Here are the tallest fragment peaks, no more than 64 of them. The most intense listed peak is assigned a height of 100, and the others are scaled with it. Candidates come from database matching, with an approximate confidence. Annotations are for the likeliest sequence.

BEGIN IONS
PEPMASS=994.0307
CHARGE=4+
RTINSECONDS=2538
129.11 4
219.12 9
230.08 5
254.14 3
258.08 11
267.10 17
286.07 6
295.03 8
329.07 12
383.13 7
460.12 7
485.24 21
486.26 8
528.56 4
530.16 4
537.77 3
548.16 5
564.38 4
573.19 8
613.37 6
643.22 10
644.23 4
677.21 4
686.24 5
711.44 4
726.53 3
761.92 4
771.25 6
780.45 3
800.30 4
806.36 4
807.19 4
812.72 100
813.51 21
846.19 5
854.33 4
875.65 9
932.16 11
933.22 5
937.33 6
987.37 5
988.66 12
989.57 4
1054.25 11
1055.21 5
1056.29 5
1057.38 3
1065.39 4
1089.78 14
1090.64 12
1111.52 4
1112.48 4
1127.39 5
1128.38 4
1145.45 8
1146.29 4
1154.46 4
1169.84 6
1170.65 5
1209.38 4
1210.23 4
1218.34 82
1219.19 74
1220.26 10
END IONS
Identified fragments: 485.24 [y4] | 613.37 [y5 +K] | 1111.52 [y9] | 761.92 [y13++] | 875.65 [y15++ +NL] | 932.16 [y16++ +L] | 988.66 [y17++ +L] | 1054.25 [y18++ +M] | 1089.78 [y19++ +A] | 1218.34 [y21++ +PC(+57.02)] | 812.72 [y21+++] | 295.03 [b2 +YM] | 548.16 [b5 +PGV] | 677.21 [b6 +E] | 937.33 [b8 +FL] | 1065.39 [b10 +GA] | 258.08 [y2-NH3] | 530.16 [b5-H2O] | 267.10 [a2] | 486.26 [y4 13C]
Rank 1: YMPGVEFLGATDSAVPC(+57.02)AMLLNLAQVLQEQLKPLKK (99%)
Theoretical neutral mass: 3972.0927 Da | Explained intensity: 52% | Cleavages seen: 15 of 35 | Precursor neutral mass: 3972.094 Da | Residues the ladder does not order: Y1-M2, P3-V5, F7-L8, G9-A10, T11-V15, P16-C17, N22-L23, A24-L27, Q28-L31, P33-K36

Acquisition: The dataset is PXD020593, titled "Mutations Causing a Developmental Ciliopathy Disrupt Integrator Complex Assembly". The study covers Drosophila melanogaster and Homo sapiens. Nuclear extracts, anti-FLAG agarose immunoprecipitation, S-Trap digestion with trypsin; nanoLC-MS/MS on C18 PepMap column, Orbitrap Fusion, positive mode top-speed DDA with ion-trap CID MS/MS, label free. Experimental condition: strain: S2. Proteins were digested with trypsin. What were the spectra measured on? Orbitrap Fusion. Fragment tolerance: 0.5 m/z.